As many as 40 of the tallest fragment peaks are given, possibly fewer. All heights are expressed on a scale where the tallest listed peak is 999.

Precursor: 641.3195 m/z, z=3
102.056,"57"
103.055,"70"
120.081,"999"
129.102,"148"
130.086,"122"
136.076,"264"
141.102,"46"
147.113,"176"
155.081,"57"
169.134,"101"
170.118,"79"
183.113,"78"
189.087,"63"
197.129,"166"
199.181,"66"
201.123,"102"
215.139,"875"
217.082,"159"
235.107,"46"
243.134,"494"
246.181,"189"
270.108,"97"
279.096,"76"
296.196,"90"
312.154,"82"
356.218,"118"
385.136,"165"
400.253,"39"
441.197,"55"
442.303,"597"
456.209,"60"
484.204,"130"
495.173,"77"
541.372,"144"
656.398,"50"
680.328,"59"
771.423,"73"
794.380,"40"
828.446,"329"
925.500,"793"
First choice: no peptide assigned

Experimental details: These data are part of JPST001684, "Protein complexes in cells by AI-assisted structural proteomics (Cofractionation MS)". Species: Bacillus subtilis subsp. subtilis str. 168. Experimental condition: strain: 168. Proteolysis: trypsin. Recorded on Q Exactive.